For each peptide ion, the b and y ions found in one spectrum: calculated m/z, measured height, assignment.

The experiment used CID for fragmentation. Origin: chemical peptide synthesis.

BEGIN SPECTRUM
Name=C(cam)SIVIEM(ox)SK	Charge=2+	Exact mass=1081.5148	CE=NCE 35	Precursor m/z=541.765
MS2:
[234.145,3%] (y2)
[248.070,15%] (b2)
[361.154,45%] (b3)
[361.691,3%] (y6^2+)
[381.180,9%] (y3)
[418.233,3%] (y7^2+)
[460.222,31%] (b4)
[461.749,1%] (y8^2+)
[510.223,49%] (y4)
[573.307,8%] (b5)
[623.307,81%] (y5)
[702.349,3%] (b6)
[722.375,100%] (y6)
[835.459,43%] (y7)
[849.384,3%] (b7)
[922.491,3%] (y8)
[936.417,3%] (b8)
END SPECTRUM

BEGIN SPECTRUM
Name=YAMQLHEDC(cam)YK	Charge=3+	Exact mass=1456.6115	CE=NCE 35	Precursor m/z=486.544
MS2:
[235.108,13%] (b2)
[372.679,3%] (b6^2+)
[426.171,3%] (y6^2+)
[470.207,3%] (y3)
[546.743,4%] (y8^2+)
[585.234,1%] (y4)
[612.263,100%] (y9^2+)
[647.781,38%] (y10^2+)
[714.276,4%] (y5)
[851.335,2%] (y6)
[964.419,2%] (y7)
END SPECTRUM

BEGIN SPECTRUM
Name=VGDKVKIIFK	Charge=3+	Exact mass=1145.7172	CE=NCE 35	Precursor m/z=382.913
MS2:
[147.113,3%] (y1)
[157.097,2%] (b2)
[200.613,2%] (b4^2+)
[260.678,4%] (y4^2+)
[272.124,3%] (b3)
[294.181,4%] (y2)
[314.195,4%] (b6^2+)
[324.726,3%] (y5^2+)
[370.737,6%] (b7^2+)
[374.260,16%] (y6^2+)
[400.219,3%] (b4)
[407.265,7%] (y3)
[427.279,2%] (b8^2+)
[438.307,7%] (y7^2+)
[495.821,14%] (y8^2+)
[499.287,3%] (b5)
[500.813,4%] (b9^2+)
[520.349,8%] (y4)
[524.332,100%] (y9^2+)
[627.382,4%] (b6)
[648.444,1%] (y5)
[747.513,1%] (y6)
END SPECTRUM

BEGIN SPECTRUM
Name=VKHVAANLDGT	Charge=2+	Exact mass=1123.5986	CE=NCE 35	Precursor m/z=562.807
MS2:
[228.171,9%] (b2)
[292.114,2%] (y3)
[360.711,2%] (b7^2+)
[365.230,3%] (b3)
[405.198,6%] (y4)
[417.253,10%] (b8^2+)
[449.225,2%] (y9^2+)
[464.298,34%] (b4)
[474.767,100%] (b9^2+)
[503.277,43%] (b10^2+)
[513.272,11%] (y10^2+)
[519.241,18%] (y5)
[535.335,33%] (b5)
[590.278,10%] (y6)
[606.372,34%] (b6)
[661.315,19%] (y7)
[720.415,12%] (b7)
[760.384,6%] (y8)
[833.499,17%] (b8)
[897.442,18%] (y9)
[948.526,10%] (b9)
[1005.548,5%] (b10)
END SPECTRUM

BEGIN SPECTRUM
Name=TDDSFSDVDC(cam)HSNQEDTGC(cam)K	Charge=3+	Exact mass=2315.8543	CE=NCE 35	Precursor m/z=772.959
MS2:
[217.082,1%] (b2)
[332.109,9%] (b3)
[364.165,1%] (y3)
[419.141,6%] (b4)
[465.213,11%] (y4)
[566.209,9%] (b5)
[580.240,2%] (y5)
[588.241,4%] (y10^2+)
[640.230,1%] (b11^2+)
[653.241,2%] (b6)
[668.256,16%] (y11^2+)
[709.282,5%] (y6)
[725.770,26%] (y12^2+)
[740.768,4%] (b13^2+)
[804.797,2%] (b14^2+)
[832.817,21%] (y14^2+)
[837.341,2%] (y7)
[867.337,9%] (b8)
[869.318,3%] (b15^2+)
[876.333,100%] (y15^2+)
[926.832,10%] (b16^2+)
[949.868,46%] (y16^2+)
[951.384,22%] (y8)
[977.356,2%] (b17^2+)
[982.364,4%] (b9)
[993.384,38%] (y17^2+)
[1038.416,4%] (y9)
[1050.897,83%] (y18^2+)
[1108.411,6%] (y19^2+)
[1335.505,1%] (y11)
END SPECTRUM

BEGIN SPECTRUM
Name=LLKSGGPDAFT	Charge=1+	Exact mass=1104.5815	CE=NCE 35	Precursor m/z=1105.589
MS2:
[442.302,3%] (b4)
[499.324,4%] (b5)
[550.251,6%] (y5)
[556.345,7%] (b6)
[607.272,5%] (y6)
[653.398,1%] (b7)
[664.294,6%] (y7)
[751.326,16%] (y8)
[768.425,40%] (b8)
[839.462,37%] (b9)
[879.421,46%] (y9)
[986.531,100%] (b10)
[992.505,4%] (y10)
END SPECTRUM

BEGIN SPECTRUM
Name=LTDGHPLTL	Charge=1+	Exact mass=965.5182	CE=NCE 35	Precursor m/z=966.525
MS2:
[330.166,2%] (b3)
[443.286,19%] (y4)
[524.246,100%] (b5)
[580.345,2%] (y5)
[621.299,7%] (b6)
[637.367,16%] (y6)
[734.383,44%] (b7)
[752.394,11%] (y7)
[835.431,41%] (b8)
[853.441,6%] (y8)
END SPECTRUM